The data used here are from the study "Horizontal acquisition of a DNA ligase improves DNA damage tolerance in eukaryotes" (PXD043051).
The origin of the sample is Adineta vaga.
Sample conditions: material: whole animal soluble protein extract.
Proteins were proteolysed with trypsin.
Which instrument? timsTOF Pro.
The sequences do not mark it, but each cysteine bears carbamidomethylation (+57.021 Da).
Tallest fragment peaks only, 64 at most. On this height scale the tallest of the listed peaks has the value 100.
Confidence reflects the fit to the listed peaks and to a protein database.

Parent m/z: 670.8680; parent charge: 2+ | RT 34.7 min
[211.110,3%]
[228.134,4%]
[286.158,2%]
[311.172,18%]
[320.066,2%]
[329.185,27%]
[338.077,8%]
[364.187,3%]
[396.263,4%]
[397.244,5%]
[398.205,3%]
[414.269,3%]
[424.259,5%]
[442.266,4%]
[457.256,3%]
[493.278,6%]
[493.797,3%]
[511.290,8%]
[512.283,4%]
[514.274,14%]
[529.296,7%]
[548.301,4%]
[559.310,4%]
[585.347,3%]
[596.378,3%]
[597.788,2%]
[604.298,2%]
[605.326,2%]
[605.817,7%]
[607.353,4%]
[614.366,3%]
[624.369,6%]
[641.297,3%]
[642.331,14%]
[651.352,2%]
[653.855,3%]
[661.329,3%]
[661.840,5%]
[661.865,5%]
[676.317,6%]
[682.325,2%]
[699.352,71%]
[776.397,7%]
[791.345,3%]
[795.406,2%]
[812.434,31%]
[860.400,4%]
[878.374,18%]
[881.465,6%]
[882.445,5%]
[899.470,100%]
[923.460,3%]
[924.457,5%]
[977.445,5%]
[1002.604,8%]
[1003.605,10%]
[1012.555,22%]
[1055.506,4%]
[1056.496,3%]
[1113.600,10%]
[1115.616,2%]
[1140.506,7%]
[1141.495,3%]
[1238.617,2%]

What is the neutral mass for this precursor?
Multiplying (m/z − 1.00728) by 2 gives a neutral mass of 1339.721 Da.

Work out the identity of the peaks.
457.26: y4 | 514.27: y5 +G | 642.33: y6 +Q | 699.35: y7 +G | 812.43: y8 +L | 899.47: y9 +S | 1113.60: y11 +TI | 228.13: b2 +LN | 329.19: b3 +T | 442.27: b4 +I | 529.30: b5 +S | 1012.56: b10 | 682.33: y7-NH3 | 795.41: y8-NH3 | 398.21: y8-NH3++ | 881.47: y9-H2O | 882.45: y9-NH3 | 548.30: y11-H2O++ | 605.33: y12-H2O++ | 605.82: y12-NH3++ | 211.11: b2-NH3 | 311.17: b3-H2O | 424.26: b4-H2O | 511.29: b5-H2O | 624.37: b6-H2O | 414.27: a4 | 661.87: parent-H2O++

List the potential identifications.
LNTISLGQGQGPR (prob. 99%)

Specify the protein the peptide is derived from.
Uncharacterized protein (EDS130_LOCUS5583, A0A813TZV2, Adineta ricciae), residues 123 to 135; it is shared, with other genes numbering 8.

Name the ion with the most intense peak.
That peak, m/z 899.470, is y9: the last 9 residues (SLGQGQGPR), charge 1+.

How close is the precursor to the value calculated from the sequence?
The error is +0.5 ppm relative to the theoretical m/z of 670.8677.

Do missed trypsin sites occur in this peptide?
It has none.